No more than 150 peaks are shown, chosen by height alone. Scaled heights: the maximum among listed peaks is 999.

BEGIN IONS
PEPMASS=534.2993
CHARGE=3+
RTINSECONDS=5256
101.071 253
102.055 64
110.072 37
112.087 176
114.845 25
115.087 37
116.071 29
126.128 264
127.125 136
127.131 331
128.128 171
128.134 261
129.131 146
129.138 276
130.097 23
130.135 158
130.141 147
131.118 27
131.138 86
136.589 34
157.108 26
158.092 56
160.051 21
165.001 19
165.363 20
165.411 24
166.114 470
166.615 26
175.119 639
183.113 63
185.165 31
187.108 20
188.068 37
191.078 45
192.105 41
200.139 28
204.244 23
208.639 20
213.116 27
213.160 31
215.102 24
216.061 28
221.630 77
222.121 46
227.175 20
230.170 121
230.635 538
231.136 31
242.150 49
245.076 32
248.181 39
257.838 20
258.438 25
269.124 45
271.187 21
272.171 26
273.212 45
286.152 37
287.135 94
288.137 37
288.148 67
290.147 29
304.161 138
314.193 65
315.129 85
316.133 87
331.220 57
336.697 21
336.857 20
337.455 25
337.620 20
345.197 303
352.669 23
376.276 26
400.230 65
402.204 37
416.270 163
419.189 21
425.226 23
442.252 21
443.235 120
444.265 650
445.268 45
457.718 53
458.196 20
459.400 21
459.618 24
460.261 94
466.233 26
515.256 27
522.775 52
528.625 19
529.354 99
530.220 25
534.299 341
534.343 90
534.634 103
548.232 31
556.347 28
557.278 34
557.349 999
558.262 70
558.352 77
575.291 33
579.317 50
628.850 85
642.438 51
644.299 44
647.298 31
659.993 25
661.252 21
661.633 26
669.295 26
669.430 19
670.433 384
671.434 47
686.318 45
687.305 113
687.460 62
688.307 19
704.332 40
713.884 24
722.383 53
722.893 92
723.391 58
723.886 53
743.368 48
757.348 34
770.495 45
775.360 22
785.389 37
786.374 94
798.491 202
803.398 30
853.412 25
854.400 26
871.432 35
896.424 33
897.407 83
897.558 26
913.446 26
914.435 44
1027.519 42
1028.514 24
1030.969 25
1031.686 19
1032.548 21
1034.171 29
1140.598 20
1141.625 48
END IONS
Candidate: (+229.16)-DVLLQVEDERR [secure, 99%]
Modifications: a TMT 6/10/11-plex tag on the N-terminus; Monoisotopic mass: 1599.8783 Da; Precursor error: -1.4 ppm; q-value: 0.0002; Protein match: Myosin-9 (Myh9, Q8VDD5)
Explained peaks:
mz,ion
557.349,b3
444.265,b2
175.119,y1
230.635,y3^2
166.114,y2^2
670.433,b4
534.299,parent^3
127.131,tag reporter
345.197,b1
129.138,tag reporter
126.128,tag reporter
128.134,tag reporter
101.071,Q immonium
798.491,b5
112.087,R-NH3 immonium
128.128,tag reporter
416.270,a2
130.135,tag reporter
130.141,tag reporter
129.131,tag reporter
127.125,tag reporter
230.170,cleaved tag
443.235,y3-NH3
687.305,y5-NH3
534.634,parent^3+i
529.354,a3
786.374,y6-NH3
460.261,y3
131.138,tag reporter
628.850,y10^2
558.352,b3+i
221.630,y3-H2O^2
558.262,y4-NH3
288.148,y4^2
314.193,y2-NH3
102.055,E immonium
331.220,y2
158.092,y1-NH3
457.718,y7-NH3^2
522.775,y8^2
642.438,a4
579.317,y9^2
242.150,internal LQ
1141.625,b8
671.434,b4+i
222.121,y3-NH3^2
686.318,y5-H2O
445.268,b2+i
770.495,a5
914.435,y7-NH3
1027.519,y8-NH3
704.332,y5
402.204,y6^2
785.389,y6-H2O
286.152,internal ER
557.278,y4-H2O
575.291,y4
245.076,internal ED
185.165,internal VL-CO
213.160,internal VL
231.136,y3^2+i
803.398,y6
466.233,y7^2
166.615,y2^2+i
897.558,b6
157.108,y1-H2O
913.446,y7-H2O
530.220,internal EDER
713.884,b10^2
1028.514,y8-NH3+i
352.669,y5^2
442.252,y3-H2O
227.175,internal LL
1140.598,y9-NH3
688.307,y5-NH3+i
528.625,parent-NH3^3

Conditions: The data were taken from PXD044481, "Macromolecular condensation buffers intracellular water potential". Sampled organism(s): Mus musculus. Conditions of this sample: material: primary lung fibroblasts; tmt channels: control, hypoosmotic, hyperosmotic, low temperature, high temperature (duplicates) mixed in one run. The digestion used trypsin. Acquisition details: instrument Q Exactive, fragmentation HCD.